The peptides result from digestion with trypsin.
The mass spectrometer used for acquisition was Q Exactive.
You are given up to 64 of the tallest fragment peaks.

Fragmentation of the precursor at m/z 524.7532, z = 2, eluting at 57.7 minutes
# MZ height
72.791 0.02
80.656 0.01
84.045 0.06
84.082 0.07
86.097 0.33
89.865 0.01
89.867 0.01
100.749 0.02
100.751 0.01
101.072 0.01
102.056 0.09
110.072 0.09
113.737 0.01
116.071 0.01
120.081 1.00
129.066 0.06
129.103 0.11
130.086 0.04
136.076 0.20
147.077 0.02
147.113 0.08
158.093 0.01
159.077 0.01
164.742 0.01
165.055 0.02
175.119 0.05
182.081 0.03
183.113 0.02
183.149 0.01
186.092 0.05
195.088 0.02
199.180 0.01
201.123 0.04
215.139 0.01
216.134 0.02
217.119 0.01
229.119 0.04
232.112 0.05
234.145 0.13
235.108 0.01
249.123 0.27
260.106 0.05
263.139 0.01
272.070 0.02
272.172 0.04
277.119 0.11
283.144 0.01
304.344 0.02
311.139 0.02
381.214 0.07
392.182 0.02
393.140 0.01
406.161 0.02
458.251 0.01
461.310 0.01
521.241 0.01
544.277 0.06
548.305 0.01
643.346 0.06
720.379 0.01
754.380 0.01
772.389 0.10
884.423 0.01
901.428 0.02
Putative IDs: {"FEEVYFSK": "very strong, 99%"}
PTMs: none
Formula: C51H69N9O15
Calculated monoisotopic mass: 1047.4913 Da
Precursor mass error: +0.5 ppm
Backbone bonds with an ion: 7 of 7
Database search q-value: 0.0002
Residues whose order the peaks leave open: none
Peak annotations: 147.113 = y1, 234.145 = y2, 381.214 = y3, 544.277 = y4, 643.346 = y5, 772.389 = y6, 901.428 = y7, 277.119 = b2, 406.161 = b3, 129.103 = y1-H2O, 130.086 = y1-NH3, 216.134 = y2-H2O, 217.119 = y2-NH3, 754.380 = y6-H2O, 249.123 = a2, 201.123 = EV-CO internal, 229.119 = EV internal, 235.108 = FS internal, 263.139 = VY internal, 283.144 = YF-CO internal, 311.139 = YF internal, 392.182 = EVY internal, 84.045 = immonium E-H2O, 84.082 = immonium K-NH3, 102.056 = immonium E, 120.081 = immonium F, 136.076 = immonium Y